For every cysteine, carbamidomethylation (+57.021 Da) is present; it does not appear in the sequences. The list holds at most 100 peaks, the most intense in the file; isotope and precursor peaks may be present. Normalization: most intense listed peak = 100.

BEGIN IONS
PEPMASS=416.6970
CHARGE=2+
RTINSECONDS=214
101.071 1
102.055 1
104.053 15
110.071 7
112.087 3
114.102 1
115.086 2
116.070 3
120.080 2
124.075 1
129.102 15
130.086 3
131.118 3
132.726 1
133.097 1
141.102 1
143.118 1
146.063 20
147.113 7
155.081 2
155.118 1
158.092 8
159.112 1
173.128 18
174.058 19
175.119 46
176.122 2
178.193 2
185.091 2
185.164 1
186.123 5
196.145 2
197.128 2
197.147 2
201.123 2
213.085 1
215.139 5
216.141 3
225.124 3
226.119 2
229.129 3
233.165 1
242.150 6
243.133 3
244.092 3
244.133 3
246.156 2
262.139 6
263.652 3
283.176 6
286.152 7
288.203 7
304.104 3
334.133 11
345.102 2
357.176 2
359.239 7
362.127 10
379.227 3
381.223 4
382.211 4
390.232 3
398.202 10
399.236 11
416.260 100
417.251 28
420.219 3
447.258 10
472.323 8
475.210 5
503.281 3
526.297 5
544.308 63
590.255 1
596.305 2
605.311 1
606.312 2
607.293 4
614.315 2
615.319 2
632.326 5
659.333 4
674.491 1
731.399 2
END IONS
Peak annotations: 147.113 is y1 +K | 262.139 is y2 +D | 390.232 is y3 +K | 447.258 is y4 +G | 544.308 is y5 +P | 659.333 is y6 +D | 174.058 is b1 +[Acetyl]-M | 129.102 is y1-18 | 130.086 is y1-17 | 526.297 is y5-18 | 263.652 is y5-18^2 | 146.063 is a1 | 283.176 is int(PGK) | 398.202 is int(DPGK) | 104.053 is M immonium
Putative IDs:
- [Acetyl]-MDPGKDK - almost certain
Formula: C34H57N9O13S; Monoisotopic mass: 831.3797 Da; Order not shown by the fragments: none

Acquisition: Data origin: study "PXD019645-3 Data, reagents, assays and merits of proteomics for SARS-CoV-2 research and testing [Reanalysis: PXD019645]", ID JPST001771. Recorded for this sample: material: cells. The sample was digested using trypsin. Instrument for these spectra: Orbitrap Fusion Lumos.